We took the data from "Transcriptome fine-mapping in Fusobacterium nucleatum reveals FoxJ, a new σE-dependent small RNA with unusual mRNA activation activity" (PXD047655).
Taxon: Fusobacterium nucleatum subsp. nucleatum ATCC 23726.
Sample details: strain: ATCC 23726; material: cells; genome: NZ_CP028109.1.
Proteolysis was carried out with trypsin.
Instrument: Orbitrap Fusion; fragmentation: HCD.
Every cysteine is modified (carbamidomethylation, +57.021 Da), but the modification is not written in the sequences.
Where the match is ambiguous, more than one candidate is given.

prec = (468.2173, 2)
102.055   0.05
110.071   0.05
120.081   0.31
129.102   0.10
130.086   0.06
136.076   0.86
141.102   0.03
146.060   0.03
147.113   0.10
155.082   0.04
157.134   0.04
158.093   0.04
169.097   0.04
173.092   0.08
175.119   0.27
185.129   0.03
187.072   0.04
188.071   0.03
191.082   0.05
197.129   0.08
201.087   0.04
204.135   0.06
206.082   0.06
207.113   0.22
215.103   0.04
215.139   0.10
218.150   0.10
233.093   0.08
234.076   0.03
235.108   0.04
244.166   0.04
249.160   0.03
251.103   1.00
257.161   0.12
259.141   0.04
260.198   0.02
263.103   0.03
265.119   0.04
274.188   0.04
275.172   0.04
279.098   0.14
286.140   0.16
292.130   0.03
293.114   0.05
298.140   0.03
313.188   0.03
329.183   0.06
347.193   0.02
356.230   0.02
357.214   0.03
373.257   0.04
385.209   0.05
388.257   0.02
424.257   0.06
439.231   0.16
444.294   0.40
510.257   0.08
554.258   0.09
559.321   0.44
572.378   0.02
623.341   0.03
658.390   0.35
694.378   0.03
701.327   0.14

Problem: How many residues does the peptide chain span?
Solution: The peptide is 7 residues long.

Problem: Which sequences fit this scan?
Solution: AYFDYTR
Confidence: 95%
Other possibilities: nothing close

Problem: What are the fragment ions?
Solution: 136.076 Y immonium, 120.081 F immonium, 175.119 y1, 207.113 a2, 439.231 y3, 701.327 y5, 554.258 y4, 259.141 y2-NH3, 158.093 y1-NH3, 235.108 b2
Probably co-isolated: DYVDAVVR (2+), giving 274.188 y2, 279.098 b2, 373.257 y3, 444.294 y4, 559.321 y5, 658.390 y6